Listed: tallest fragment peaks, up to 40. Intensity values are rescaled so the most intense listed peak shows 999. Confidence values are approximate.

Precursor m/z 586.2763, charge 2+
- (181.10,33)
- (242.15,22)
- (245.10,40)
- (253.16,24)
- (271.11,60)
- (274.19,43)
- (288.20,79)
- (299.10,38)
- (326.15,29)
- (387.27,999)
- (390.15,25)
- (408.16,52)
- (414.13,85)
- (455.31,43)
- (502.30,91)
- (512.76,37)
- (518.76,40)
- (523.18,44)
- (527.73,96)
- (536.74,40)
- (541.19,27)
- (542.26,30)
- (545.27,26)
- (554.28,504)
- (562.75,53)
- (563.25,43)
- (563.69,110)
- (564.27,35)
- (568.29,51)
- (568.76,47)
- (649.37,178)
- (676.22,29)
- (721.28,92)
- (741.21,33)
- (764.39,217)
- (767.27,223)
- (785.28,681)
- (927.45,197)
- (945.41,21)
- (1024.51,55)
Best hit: M(ox)PYDFDIRV
Estimated probability: 99%
Next best: none
Chemical formula: C53H78N12O16S; Theoretical neutral mass: 1170.5379 Da; Matched intensity: 79%; Bonds covered: 8 of 8; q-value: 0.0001; Protein's organism: Homo sapiens; Precursor neutral mass: 1170.538 Da
Annotation:
b2-64: 181.10
b2: 245.10
y2: 274.19
y3: 387.27
b3-18: 390.15
b3: 408.16
y4: 502.30
y8^2: 512.76
b4: 523.18
b8^2: 527.73
int. YDFD: 541.19
parent-64^2: 554.28
y5: 649.37
b6-64: 721.28
y6: 764.39
b6-18: 767.27
b6: 785.28
y7: 927.45
y8: 1024.51

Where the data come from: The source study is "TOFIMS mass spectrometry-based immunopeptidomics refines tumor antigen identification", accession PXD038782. Sample from Homo sapiens. The study implements ion mobility timsTOF mass spectrometry for immunopeptidomics of HLA-presented peptides and compares it with orbitrap-based immunopeptidomics on benign and malignant primary samples of solid tissue and hematological origin. Benign tissue immunopeptidomes were used to build reference databases and to identify tumor antigens. These peptides were analyzed without prior protease digestion. Fragmentation method: CID.